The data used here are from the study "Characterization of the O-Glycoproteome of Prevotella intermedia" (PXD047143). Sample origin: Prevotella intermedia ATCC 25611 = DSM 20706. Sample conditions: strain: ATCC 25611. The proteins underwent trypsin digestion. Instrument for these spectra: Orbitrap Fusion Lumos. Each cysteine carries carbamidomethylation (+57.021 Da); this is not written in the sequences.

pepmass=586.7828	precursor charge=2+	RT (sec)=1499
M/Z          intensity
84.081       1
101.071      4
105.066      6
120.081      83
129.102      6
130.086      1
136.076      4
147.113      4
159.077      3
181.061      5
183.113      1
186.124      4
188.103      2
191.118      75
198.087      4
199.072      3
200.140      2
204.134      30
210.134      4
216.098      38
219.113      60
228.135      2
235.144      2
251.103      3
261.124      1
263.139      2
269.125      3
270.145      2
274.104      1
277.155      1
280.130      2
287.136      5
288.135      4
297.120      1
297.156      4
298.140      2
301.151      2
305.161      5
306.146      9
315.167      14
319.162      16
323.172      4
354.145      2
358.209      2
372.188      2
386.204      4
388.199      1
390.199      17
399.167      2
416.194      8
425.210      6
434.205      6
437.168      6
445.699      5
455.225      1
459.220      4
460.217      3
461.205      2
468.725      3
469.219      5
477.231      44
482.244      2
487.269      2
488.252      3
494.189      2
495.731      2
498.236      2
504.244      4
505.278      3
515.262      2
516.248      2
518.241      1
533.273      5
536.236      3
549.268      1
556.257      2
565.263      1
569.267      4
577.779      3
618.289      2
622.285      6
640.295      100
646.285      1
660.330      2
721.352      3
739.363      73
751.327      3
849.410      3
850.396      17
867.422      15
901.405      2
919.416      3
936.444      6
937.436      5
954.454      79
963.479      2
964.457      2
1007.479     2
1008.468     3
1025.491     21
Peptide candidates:
* FASQVYSADGK (near certain)
Mods: none
Molecular formula: C52H77N13O18
Calculated mass: 1171.5510 Da
Mass error: +0.1 ppm
Explained intensity: 90%
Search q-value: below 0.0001
Neutral mass: 1171.551 Da
Stretches of unproven order: none
Peak identities: 147.113 is y1 | 204.134 is y2 | 319.162 is y3 | 390.199 is y4 | 477.231 is y5 | 640.295 is y6 | 739.363 is y7 | 867.422 is y8 | 954.454 is y9 | 1025.491 is y10 | 219.113 is b2 | 306.146 is b3 | 434.205 is b4 | 533.273 is b5 | 129.102 is y1-H2O | 130.086 is y1-NH3 | 186.124 is y2-H2O | 301.151 is y3-H2O | 372.188 is y4-H2O | 459.220 is y5-H2O | 622.285 is y6-H2O | 721.352 is y7-H2O | 849.410 is y8-H2O | 850.396 is y8-NH3 | 425.210 is y8-H2O^2 | 936.444 is y9-H2O | 937.436 is y9-NH3 | 468.725 is y9-H2O^2 | 469.219 is y9-NH3^2 | 1007.479 is y10-H2O | 1008.468 is y10-NH3 | 504.244 is y10-H2O^2 | 288.135 is b3-H2O | 416.194 is b4-H2O | 515.262 is b5-H2O | 516.248 is b5-NH3 | 191.118 is a2 | 505.278 is a5 | 577.779 is prec-H2O^2 | 159.077 is int(AS) | 188.103 is int(SQ-CO) | 198.087 is int(SQ-H2O) | 200.140 is int(QV-CO) | 216.098 is int(SQ) | 228.135 is int(QV) | 235.144 is int(VY-CO) | 251.103 is int(YS) | 263.139 is int(VY) | 269.125 is int(ASQ-H2O) | 274.104 is int(SAD) | 287.136 is int(ASQ) | 297.156 is int(SQV-H2O) | 315.167 is int(SQV) | 386.204 is int(ASQV) | 437.168 is int(YSAD) | 84.081 is K-NH3 immonium | 101.071 is Q immonium | 120.081 is F immonium | 136.076 is Y immonium